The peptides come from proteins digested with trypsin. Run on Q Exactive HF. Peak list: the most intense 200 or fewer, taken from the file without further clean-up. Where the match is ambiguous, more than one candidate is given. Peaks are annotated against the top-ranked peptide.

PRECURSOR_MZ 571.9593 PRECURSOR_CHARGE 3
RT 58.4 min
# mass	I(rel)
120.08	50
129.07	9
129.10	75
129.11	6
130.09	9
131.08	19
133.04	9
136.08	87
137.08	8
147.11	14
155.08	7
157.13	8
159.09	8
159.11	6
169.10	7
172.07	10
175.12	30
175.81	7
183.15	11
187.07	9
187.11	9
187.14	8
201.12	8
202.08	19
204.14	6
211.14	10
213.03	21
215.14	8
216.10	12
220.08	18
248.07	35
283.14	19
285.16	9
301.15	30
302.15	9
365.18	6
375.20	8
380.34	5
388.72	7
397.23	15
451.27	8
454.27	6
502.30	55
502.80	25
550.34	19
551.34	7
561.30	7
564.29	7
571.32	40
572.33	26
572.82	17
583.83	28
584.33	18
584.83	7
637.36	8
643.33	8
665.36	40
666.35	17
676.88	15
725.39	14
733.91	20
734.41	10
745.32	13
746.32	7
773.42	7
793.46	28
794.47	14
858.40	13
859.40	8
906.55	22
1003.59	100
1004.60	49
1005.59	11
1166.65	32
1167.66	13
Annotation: immonium R 129.11; immonium C(cam) 133.04; immonium Y 136.08; immonium Y 13C 137.08; internal SV-CO 159.11; internal SV-H2O 169.10; y1 175.12; internal PL-CO 183.15; internal SV 187.11; internal NS 202.08; internal PL 211.14; a2 220.08; b2 248.07; internal NSV-H2O 283.14; internal NSV 301.15; internal NSV 13C 302.15; y6-NH3++ 388.72; y6++ 397.23; y3 451.27; y8++ 502.30; y8++ 13C 502.80; y4 550.34; y4 13C 551.34; y9++ 583.83; y9++ 13C 584.33; y9++ 13C2 584.83; y5 665.36; y11++ 676.88; y12-NH3++ 725.39; y12++ 733.91; y12++ 13C 734.41; y6 793.46; y7 906.55; y8 1003.59; y8 13C 1004.60; y9 1166.65; y9 13C 1167.66
Match: SC[Carbamidomethyl]NSVYPLKDVYIR
Confidence: 0.99
Modifications: carbamidomethylation on C2; Theoretical neutral mass: 1712.8556 Da; Share of listed intensity explained: 61%; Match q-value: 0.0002; Residues the ladder does not order: S1-C2, S4-V5, Y12-I13